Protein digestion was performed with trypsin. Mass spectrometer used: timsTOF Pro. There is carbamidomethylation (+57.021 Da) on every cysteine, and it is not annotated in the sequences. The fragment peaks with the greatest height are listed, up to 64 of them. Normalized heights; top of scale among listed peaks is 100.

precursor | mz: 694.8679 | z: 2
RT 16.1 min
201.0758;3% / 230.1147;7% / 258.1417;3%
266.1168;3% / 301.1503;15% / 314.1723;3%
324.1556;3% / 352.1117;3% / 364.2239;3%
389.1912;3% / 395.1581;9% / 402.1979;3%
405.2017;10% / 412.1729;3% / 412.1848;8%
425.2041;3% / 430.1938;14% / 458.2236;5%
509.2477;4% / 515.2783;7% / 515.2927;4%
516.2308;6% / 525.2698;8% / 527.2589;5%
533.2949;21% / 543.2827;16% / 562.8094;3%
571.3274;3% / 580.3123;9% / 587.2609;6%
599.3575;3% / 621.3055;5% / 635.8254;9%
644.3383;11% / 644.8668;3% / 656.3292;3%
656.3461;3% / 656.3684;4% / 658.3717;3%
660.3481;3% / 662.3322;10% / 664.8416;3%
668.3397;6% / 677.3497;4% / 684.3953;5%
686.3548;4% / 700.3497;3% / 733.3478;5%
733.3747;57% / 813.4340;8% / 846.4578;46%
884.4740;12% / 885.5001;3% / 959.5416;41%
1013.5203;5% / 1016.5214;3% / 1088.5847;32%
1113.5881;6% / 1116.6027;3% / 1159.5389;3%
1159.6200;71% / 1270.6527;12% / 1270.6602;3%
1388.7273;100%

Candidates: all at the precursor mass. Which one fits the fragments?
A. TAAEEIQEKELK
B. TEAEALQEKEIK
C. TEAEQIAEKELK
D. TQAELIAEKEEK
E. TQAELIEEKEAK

Option: D; peptide: TQAELIAEKEEK.

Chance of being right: 99%
Labelled peaks:
1388.7273	precursor
1159.6200	y10
733.3747	y6
846.4578	y7
959.5416	y8
1088.5847	y9
533.2949	y4
543.2827	b5
301.1503	b3
430.1938	b4
1270.6527	y11-NH3
644.3383	y11²⁺
662.3322	y5
405.2017	y3
635.8254	y11-NH3²⁺
580.3123	y10²⁺
525.2698	b5-H2O
412.1848	b4-H2O
230.1147	b2
515.2783	y4-H2O
516.2308	internal EKEE
1113.5881	b10
458.2236	internal AEKE
656.3684	b6
686.3548	precursor-NH3²⁺
402.1979	a4
314.1723	internal AEL
258.1417	y2-H2O